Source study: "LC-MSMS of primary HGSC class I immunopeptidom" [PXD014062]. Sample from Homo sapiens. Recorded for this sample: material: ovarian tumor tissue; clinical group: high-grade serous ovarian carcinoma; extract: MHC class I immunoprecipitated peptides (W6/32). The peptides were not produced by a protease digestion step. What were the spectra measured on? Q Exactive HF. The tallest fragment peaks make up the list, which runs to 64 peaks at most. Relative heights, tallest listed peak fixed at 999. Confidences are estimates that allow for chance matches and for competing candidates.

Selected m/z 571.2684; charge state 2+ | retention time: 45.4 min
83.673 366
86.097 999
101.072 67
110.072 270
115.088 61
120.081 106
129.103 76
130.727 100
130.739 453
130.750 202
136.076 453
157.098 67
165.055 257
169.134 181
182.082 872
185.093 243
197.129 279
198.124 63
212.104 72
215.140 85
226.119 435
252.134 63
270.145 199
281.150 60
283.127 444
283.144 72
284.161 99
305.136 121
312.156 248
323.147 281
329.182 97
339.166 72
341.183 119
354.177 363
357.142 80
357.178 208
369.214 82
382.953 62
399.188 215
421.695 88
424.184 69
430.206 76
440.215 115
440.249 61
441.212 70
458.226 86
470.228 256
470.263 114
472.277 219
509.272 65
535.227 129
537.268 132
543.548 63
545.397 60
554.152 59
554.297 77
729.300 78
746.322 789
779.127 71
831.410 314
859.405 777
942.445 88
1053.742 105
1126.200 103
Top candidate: GQHPDPNLTY - very high, 99%
Modifications: none
Molecular formula: C50H72N14O17
Intensity explained: 53%
Bonds covered: 5 of 9
Protein: Phosphoglucomutase-like protein 5 (PGM5, Q15124)
Taxon: Homo sapiens
Explained peaks:
imm. L/I: 86.097
y1: 182.082
b7: 746.322
b8: 859.405
imm. Y: 136.076
y2: 283.127
a8: 831.410
b3: 323.147
LT-H2O internal: 197.129
imm. H: 110.072
PDPNL internal: 537.268
b5: 535.227
b3-H2O: 305.136
DPNL internal: 440.215
NLT internal: 329.182
b8-NH3(2+): 421.695
b9-H2O: 942.445
LT internal: 215.140
b7-NH3: 729.300
b8(2+): 430.206
PN internal: 212.104
PDPN internal: 424.184
imm. Q: 101.072